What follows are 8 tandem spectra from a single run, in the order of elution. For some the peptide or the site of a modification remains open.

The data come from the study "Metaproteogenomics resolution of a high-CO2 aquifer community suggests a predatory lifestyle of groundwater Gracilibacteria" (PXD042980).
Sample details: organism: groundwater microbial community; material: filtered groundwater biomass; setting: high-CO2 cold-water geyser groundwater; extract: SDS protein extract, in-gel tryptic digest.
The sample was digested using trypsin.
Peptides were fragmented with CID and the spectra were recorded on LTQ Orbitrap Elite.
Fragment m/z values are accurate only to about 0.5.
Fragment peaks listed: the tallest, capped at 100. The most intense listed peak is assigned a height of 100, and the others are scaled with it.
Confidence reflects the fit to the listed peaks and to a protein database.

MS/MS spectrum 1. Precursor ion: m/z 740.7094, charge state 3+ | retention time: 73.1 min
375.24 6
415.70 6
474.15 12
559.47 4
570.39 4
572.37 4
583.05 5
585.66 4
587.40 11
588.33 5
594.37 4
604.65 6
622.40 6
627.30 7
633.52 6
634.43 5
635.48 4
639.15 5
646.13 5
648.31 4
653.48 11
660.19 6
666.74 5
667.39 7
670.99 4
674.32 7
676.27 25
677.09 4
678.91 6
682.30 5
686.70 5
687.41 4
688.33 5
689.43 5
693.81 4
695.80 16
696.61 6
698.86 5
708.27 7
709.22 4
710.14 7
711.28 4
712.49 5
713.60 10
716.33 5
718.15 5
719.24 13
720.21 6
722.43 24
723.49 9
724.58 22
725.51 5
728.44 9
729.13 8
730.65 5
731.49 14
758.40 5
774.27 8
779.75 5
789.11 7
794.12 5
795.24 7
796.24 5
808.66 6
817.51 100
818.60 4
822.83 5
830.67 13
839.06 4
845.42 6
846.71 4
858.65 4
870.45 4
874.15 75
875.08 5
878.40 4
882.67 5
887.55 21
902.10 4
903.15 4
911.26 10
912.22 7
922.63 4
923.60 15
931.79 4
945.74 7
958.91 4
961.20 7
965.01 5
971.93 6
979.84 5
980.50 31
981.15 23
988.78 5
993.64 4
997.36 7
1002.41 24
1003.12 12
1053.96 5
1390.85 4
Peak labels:
830.67: y7
887.55: y8 +G
713.60: y13 2+
817.51: y15 2+ +GE(na)
874.15: y16 2+ +L
923.60: y17 2+ +V
980.50: y18 2+ +N
375.24: b3 +IFN
474.15: b4 +V
587.40: b5 +L
1390.85: b13
695.80: b13 2+
588.33: b5 13C
Proposed peptide: IFNVLGEPVDNLGPVETEQK with a sodium ion in place of a proton (+21.982 Da); the site is not settled
Assignment confidence: 90%
Other contenders: none

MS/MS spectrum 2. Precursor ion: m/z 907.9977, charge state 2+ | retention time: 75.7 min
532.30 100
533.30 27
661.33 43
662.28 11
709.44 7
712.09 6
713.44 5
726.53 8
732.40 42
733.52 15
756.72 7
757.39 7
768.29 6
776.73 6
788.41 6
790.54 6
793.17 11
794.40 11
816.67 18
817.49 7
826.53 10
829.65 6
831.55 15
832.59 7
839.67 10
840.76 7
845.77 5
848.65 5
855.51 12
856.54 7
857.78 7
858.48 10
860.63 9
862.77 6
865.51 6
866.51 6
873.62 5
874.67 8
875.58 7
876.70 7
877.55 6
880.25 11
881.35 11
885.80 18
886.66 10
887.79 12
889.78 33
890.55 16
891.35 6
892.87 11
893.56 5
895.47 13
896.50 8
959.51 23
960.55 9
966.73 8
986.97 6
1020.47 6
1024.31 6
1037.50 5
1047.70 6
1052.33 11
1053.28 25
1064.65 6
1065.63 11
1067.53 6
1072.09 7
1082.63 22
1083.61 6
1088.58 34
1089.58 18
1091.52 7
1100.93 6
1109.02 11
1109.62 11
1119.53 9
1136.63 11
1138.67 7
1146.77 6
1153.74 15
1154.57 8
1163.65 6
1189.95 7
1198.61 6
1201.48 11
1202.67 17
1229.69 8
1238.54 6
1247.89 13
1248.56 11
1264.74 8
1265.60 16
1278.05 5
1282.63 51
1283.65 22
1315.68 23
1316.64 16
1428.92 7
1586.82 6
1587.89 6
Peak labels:
532.30: y4
661.33: y5 +E
732.40: y6 +A
831.55: y7 +V
959.51: y8 +Q
1088.58: y9 +E
1315.68: y11 +NL
1428.92: y12 +L
1586.82: y14 +SA
726.53: b7
855.51: b8 +E
1082.63: b10 +QV
1153.74: b11 +A
1282.63: b12 +E
709.44: b7-NH3
1064.65: b10-H2O
1065.63: b10-NH3
1136.63: b11-NH3
1264.74: b12-H2O
1265.60: b12-NH3
533.30: y4 13C
662.28: y5 13C
733.52: y6 13C
832.59: y7 13C
856.54: b8 13C
960.55: y8 13C
1083.61: b10 13C
1089.58: y9 13C
1154.57: b11 13C
1283.65: b12 13C
1316.64: y11 13C
1587.89: y14 13C
Proposed peptide: VQSALNLEQVAEPFIR as its M+1 isotope
Assignment confidence: 99%
Other contenders: none
Intensity explained: 50%

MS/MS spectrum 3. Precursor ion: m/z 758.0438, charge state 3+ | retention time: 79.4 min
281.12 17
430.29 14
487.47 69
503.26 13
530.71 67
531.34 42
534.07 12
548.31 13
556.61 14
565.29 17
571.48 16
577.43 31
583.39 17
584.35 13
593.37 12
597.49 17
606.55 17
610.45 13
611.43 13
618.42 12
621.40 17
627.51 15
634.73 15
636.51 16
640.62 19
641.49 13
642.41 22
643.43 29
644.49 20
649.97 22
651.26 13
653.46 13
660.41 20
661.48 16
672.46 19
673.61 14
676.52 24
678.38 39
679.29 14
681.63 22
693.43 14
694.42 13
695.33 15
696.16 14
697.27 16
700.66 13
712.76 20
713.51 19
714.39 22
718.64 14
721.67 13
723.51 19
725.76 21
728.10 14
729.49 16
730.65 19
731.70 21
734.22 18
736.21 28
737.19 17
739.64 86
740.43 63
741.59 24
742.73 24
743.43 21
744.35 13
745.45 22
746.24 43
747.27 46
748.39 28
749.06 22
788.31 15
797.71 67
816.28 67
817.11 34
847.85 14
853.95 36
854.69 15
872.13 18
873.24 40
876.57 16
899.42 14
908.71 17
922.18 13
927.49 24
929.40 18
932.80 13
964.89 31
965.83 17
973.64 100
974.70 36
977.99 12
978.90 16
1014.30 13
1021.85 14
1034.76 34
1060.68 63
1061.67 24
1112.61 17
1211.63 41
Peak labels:
430.29: y4
577.43: y5 +F
676.52: y6 +V
876.57: y8 +EA
973.64: y9 +P
487.47: y9 2+
1060.68: y10 +S
530.71: y10 2+
747.27: y14 2+
797.71: y15 2+ +T
853.95: y16 2+ +L
927.49: y17 2+ +F
565.29: b5
678.38: b6 +L
1112.61: b10
1211.63: b11 +V
606.55: b11 2+
649.97: b12 2+ +S
977.99: b18 2+
1034.76: b19 2+ +L
729.49: y7-H2O
660.41: b6-H2O
679.29: b6 13C
974.70: y9 13C
1061.67: y10 13C
Proposed peptide: SSNEFLTM(ox)EGVSPEAVFLLGK as its M+1 isotope
Assignment confidence: 99%
Other contenders: none
Intensity explained: 36%

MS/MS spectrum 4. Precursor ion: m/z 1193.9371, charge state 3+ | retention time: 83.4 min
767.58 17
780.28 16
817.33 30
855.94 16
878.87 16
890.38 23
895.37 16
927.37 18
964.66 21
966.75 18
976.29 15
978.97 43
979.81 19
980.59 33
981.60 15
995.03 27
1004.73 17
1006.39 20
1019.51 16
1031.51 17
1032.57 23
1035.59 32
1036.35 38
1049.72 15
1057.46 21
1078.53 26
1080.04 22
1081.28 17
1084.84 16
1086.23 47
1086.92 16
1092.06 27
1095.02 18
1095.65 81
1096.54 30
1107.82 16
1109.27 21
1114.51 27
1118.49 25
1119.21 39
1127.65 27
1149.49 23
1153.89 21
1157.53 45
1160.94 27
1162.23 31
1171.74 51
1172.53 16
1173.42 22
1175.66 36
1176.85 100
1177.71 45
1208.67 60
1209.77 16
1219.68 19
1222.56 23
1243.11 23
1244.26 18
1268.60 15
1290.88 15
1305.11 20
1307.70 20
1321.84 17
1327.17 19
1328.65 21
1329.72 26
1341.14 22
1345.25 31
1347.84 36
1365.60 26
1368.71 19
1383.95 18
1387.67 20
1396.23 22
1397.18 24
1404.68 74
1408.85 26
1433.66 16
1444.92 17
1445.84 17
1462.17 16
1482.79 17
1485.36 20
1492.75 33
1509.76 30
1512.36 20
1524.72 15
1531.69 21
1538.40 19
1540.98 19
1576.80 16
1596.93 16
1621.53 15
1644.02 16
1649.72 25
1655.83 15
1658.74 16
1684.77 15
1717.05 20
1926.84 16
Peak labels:
817.33: y8
980.59: y9 +Y
1095.65: y10 +D
1208.67: y11 +L
1307.70: y12 +V
1408.85: y13 +T
1509.76: y14 +T
1345.25: y27 2+
890.38: b10
1404.68: b16
978.97: b22 2+
1035.59: b23 2+ +L
1086.23: b24 2+ +T
1078.53: y10-NH3
1387.67: b16-NH3
1717.05: b36 2+ or y35-H2O 2+
981.60: y9 13C
1096.54: y10 13C
Proposed peptide: AGSGALTFGQPSSSGVPAEIAALTTVLDYNDAAGLEK as its M+1 isotope
Assignment confidence: 90%
Other contenders: none
Intensity explained: 26%

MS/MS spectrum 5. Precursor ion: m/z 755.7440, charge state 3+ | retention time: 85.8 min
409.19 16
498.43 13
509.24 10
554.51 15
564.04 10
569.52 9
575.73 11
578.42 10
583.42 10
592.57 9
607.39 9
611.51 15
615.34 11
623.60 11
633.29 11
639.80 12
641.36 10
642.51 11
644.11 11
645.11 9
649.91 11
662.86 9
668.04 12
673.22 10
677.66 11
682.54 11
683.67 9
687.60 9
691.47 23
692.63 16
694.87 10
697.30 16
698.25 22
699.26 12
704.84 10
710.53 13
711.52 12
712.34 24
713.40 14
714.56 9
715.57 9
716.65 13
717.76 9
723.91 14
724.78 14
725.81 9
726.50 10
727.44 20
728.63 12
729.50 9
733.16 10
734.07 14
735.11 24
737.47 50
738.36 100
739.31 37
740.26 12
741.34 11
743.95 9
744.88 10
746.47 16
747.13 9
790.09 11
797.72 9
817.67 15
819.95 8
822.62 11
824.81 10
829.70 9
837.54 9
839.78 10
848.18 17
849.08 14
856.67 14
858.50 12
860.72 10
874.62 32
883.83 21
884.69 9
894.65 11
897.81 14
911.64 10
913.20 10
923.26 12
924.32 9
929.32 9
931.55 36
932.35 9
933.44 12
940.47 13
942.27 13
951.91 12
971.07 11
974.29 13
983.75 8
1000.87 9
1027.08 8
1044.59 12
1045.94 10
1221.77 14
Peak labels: no ion series assigned
Proposed peptide: none found

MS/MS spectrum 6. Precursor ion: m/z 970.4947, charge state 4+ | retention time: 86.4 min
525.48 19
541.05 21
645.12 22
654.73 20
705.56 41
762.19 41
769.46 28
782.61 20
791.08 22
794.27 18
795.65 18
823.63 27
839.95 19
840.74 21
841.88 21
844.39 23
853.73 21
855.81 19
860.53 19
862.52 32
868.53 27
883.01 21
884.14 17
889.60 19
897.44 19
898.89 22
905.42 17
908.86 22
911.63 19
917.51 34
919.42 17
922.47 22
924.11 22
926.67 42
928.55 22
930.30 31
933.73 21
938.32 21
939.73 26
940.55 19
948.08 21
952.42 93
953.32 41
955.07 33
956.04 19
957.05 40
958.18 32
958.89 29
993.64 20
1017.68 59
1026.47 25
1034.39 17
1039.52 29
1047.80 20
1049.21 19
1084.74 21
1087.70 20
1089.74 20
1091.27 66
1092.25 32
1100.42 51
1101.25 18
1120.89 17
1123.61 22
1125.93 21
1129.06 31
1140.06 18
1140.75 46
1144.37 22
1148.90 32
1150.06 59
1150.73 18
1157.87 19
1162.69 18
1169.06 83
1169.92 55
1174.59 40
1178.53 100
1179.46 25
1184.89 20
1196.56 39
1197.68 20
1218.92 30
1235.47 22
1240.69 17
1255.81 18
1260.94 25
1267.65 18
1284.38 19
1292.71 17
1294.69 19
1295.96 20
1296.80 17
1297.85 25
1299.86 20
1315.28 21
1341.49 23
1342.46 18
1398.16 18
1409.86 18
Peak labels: no ion series assigned
Proposed peptide: no peptide assigned

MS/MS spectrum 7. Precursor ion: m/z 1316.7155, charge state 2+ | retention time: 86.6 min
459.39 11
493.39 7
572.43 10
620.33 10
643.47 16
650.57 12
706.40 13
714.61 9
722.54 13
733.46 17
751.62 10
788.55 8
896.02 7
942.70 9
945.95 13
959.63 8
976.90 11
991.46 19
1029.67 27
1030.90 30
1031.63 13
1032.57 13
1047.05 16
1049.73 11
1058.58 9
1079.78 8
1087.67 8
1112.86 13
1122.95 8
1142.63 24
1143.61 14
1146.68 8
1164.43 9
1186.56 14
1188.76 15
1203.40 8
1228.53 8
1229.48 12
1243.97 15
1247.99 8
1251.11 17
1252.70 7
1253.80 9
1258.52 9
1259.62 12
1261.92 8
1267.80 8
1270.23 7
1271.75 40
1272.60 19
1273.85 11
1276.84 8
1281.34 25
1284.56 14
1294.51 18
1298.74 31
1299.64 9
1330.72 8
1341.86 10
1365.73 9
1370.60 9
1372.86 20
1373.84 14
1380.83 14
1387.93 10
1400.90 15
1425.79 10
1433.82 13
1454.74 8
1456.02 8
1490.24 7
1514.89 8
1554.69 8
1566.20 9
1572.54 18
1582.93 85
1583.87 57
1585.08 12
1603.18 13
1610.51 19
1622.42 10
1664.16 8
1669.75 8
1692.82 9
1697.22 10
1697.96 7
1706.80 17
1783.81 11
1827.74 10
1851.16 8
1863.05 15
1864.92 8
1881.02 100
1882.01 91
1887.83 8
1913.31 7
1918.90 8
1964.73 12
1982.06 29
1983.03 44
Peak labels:
459.39: y5
572.43: y6 +I
643.47: y7 +A
714.61: y8 +A
942.70: y10 +DI
1029.67: y11 +S
1142.63: y12 +I
1271.75: y13 +E
1372.86: y14 +T
1582.93: y16 +PL
1881.02: y19 +PSN
1982.06: y20 +T
1112.86: y22 2+ +LE
1146.68: b10
1259.62: b11 +L
1863.05: y19-H2O
733.46: b6-H2O
1031.63: b9-H2O
1032.57: b9-NH3
493.39: a4
1143.61: y12 13C
1272.60: y13 13C
1373.84: y14 13C
1583.87: y16 13C
1882.01: y19 13C
1983.03: y20 13C
Proposed peptide: LFFLETPSNPLTEISDIAAIAAVAK as its M+1 isotope
Assignment confidence: 99%
Other contenders: none
Intensity explained: 46%

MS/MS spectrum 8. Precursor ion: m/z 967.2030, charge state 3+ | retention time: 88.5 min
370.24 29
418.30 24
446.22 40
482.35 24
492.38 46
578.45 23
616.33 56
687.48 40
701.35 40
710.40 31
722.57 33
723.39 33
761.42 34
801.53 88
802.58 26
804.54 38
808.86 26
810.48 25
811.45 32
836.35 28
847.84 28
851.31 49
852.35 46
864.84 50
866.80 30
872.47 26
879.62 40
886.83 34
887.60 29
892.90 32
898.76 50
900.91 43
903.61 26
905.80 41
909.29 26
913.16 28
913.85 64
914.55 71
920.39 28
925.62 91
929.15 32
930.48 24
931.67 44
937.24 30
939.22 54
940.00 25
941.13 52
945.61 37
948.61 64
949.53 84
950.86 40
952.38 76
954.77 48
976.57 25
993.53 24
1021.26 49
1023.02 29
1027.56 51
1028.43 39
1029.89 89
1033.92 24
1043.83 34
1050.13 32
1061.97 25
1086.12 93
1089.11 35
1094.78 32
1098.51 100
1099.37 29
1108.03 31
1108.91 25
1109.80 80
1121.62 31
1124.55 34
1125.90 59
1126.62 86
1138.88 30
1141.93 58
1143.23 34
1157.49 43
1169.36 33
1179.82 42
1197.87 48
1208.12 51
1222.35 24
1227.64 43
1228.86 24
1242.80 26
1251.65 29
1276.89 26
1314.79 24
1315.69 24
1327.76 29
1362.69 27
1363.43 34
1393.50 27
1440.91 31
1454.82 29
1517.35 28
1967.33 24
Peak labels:
446.22: y4
616.33: y6 +AV
687.48: y7 +A
801.53: y8 +N
914.55: y9 +L
1098.51: y11 +LA
851.31: y16 2+
886.83: y17 2+ +A
1029.89: y20 2+ +DGI
1086.12: y21 2+ +I
1393.50: y27 2+
1126.62: b11
1197.87: b12 +A
900.91: b17 2+
993.53: b19 2+ +LA
1227.64: b24 2+
1362.69: b27 2+ +EAA
1454.82: b14-H2O
802.58: y8 13C
1099.37: y11 13C
Proposed peptide: ISDIISVIDGIAFQTNILALNAAVEAAR as its M+1 isotope
Assignment confidence: 85%
Other contenders: none
Intensity explained: 26%